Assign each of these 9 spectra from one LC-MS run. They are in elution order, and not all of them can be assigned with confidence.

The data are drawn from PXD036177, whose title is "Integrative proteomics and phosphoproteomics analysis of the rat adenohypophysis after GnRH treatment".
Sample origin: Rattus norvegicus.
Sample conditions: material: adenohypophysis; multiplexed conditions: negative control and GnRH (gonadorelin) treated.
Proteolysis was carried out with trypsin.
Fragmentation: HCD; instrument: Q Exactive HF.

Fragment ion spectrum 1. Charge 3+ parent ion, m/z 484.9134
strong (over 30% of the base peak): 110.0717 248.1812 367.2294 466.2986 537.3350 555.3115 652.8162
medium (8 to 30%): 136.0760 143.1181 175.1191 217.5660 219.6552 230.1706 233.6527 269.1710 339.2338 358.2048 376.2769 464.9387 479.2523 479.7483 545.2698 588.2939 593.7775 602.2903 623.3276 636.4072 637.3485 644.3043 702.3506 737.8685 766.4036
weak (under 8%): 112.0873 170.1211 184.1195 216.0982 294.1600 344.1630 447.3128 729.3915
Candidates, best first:
- (tmt)-GGPGGPGGPGGPM(ox)GR [60%]
- something else [40%]
Interpreted peaks:
- 175.12: y1
- 344.16: y7++
- 555.31: b5
- 766.40: b8
- 623.33: y7-CH4SO
- 112.09: immonium R-NH3
- 230.17: cleaved tag

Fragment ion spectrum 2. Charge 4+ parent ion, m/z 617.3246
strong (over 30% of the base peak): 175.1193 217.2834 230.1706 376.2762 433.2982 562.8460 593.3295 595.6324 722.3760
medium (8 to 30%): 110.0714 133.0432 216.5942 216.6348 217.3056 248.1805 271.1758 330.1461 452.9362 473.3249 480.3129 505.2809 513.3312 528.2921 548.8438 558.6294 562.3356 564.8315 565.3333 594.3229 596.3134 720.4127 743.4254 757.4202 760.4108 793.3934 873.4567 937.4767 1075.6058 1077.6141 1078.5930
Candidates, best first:
- (tmt)-IHTGEK(tmt)PYEC(cam)AEC(cam)GK(tmt) [45%]
- (tmt)-IHTGEK(tmt)PFEC(cam)SEC(cam)GK(tmt) [45%]
- (tmt)-IHTGEK(tmt)PYAC(cam)EEC(cam)GK(tmt) [5%]
Interpreted peaks, taking the likeliest candidate:
- 376.28: y1
- 433.30: y2
- 593.33: y3
- 722.38: y4
- 480.31: b2
- 562.85: b6++
- 757.42: b9++
- 505.28: b9+++
- 558.63: b10+++
- 937.48: b12++
- 110.07: immonium H
- 133.04: immonium C(cam)
- 230.17: cleaved tag

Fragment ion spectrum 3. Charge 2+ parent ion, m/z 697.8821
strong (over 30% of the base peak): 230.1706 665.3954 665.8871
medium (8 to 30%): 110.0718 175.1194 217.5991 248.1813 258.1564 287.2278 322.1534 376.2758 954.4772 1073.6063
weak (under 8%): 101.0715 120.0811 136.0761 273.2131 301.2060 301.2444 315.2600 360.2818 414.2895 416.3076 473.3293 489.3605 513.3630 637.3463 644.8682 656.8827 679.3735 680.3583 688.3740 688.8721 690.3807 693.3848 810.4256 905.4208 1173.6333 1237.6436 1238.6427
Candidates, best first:
- (tmt)-ALVTLSSGDM(ox)R [90%]
Interpreted peaks:
- 175.12: y1
- 322.15: y2
- 301.21: b1
- 414.29: b2
- 513.36: b3
- 1073.61: b9
- 258.16: y2-CH4SO
- 273.21: a1
- 688.87: prec-H2O++
- 230.17: cleaved tag

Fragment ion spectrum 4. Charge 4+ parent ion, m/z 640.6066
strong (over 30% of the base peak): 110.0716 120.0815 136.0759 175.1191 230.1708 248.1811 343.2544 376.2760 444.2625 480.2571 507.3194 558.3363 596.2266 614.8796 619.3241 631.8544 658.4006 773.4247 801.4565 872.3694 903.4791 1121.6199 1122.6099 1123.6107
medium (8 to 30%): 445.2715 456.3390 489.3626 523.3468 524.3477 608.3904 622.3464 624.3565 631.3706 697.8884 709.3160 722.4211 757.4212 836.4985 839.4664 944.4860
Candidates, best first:
- (tmt)-K(tmt)EAAWAITNATSGGTPEQIR [90%]
Interpreted peaks:
- 175.12: y1
- 944.49: y9
- 558.34: b6++
- 614.88: b7++
- 722.42: b9++
- 624.36: y5-H2O
- 230.17: cleaved tag

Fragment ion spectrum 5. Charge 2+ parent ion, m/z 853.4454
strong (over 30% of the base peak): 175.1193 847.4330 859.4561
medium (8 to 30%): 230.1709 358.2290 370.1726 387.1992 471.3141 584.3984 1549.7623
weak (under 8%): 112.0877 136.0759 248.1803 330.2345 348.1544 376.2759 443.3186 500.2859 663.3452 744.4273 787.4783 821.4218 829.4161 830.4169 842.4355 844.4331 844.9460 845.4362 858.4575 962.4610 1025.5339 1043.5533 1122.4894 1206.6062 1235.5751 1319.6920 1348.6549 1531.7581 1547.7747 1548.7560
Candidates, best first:
- (tmt)-QLIC(cam)DPSYIPDR [99%]
Interpreted peaks:
- 175.12: y1
- 387.20: y3
- 500.29: y4
- 663.35: y5
- 847.43: y7
- 962.46: y8
- 1122.49: y9
- 1235.58: y10
- 1348.65: y11
- 358.23: b1
- 471.31: b2
- 584.40: b3
- 744.43: b4
- 859.46: b5
- 1206.61: b8
- 1319.69: b9
- 1531.76: b11
- 370.17: y3-NH3
- 829.42: y7-H2O
- 842.44: b5-NH3
- 1025.53: b7-H2O
- 330.23: a1
- 443.32: a2
- 844.43: prec-H2O++
- 348.15: PSY internal
- 112.09: immonium R-NH3
- 136.08: immonium Y
- 230.17: cleaved tag

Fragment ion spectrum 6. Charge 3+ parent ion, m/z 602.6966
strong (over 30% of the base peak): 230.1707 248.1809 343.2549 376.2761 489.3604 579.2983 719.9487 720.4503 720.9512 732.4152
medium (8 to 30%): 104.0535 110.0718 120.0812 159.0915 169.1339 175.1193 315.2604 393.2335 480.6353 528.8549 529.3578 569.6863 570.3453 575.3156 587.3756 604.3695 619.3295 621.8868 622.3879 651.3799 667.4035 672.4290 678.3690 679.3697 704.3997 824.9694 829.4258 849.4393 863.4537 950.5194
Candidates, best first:
- (tmt)-IPFIRPADQYK(tmt) [55%]
- something else [45%]
Interpreted peaks:
- 376.28: y1
- 667.40: y3
- 950.52: y6
- 732.42: y10++
- 343.25: b1
- 587.38: b3
- 570.35: b8++
- 315.26: a1
- 120.08: immonium F
- 230.17: cleaved tag

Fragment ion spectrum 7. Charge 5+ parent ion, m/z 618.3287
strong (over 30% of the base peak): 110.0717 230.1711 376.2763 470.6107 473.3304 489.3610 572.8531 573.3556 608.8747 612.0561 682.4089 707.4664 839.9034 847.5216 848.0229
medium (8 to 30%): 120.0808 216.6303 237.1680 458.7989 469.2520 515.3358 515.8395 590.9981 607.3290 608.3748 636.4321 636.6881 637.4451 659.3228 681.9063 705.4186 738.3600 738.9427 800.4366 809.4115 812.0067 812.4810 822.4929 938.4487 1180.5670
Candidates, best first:
- (tmt)-EFTMAEIEHFVDPTEK(tmt)DHPK(tmt) [90%]
Interpreted peaks:
- 376.28: y1
- 473.33: y2
- 237.17: y2++
- 705.42: y8++
- 470.61: y8+++
- 591.00: y11+++
- 636.69: y12+++
- 607.33: b3
- 809.41: b5
- 938.45: b6
- 1180.57: b8
- 659.32: b9++
- 839.90: b12++
- 800.44: PTEK(tmt)D internal
- 110.07: immonium H
- 120.08: immonium F
- 230.17: cleaved tag

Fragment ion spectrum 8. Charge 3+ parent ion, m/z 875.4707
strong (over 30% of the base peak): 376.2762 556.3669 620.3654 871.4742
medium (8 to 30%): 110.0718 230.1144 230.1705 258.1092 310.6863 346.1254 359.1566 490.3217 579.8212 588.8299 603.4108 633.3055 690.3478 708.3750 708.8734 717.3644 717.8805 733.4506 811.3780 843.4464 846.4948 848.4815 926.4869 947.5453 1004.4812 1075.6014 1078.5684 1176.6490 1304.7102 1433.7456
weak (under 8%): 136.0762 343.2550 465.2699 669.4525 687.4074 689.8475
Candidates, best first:
- (tmt)-LFLNETQTQEITEDIPM(ox)K(tmt) [99%]
Interpreted peaks:
- 376.28: y1
- 620.37: y3
- 310.69: y3++
- 733.45: y4
- 848.48: y5
- 1078.57: y7
- 343.26: b1
- 490.32: b2
- 603.41: b3
- 846.49: b5
- 947.55: b6
- 1075.60: b7
- 1176.65: b8
- 1304.71: b9
- 1433.75: b10
- 556.37: y3-CH4SO
- 669.45: y4-CH4SO
- 230.11: TQ internal
- 258.11: QE internal
- 346.13: TED internal
- 359.16: ETQ internal
- 230.17: cleaved tag

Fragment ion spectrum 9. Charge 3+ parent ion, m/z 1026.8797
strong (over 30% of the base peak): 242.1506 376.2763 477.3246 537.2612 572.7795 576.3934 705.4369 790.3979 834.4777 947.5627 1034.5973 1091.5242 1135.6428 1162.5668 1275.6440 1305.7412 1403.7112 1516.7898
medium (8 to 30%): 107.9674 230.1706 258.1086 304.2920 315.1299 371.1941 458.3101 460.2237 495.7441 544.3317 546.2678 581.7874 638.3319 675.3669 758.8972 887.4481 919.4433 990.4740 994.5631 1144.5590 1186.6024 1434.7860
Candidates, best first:
- (tmt)-SQVMDEATALQLQEGLTSIEEVTK(tmt) [99%]
Interpreted peaks:
- 376.28: y1
- 477.32: y2
- 576.39: y3
- 705.44: y4
- 834.48: y5
- 947.56: y6
- 1034.60: y7
- 1135.64: y8
- 1305.74: y10
- 1434.79: y11
- 994.56: y16++
- 544.33: b3
- 675.37: b4
- 790.40: b5
- 919.44: b6
- 990.47: b7
- 1091.52: b8
- 1162.57: b9
- 1275.64: b10
- 1403.71: b11
- 1516.79: b12
- 1144.56: b9-H2O
- 242.15: LQ internal
- 258.11: QE internal
- 315.13: QEG internal
- 371.19: LQE internal
- 230.17: cleaved tag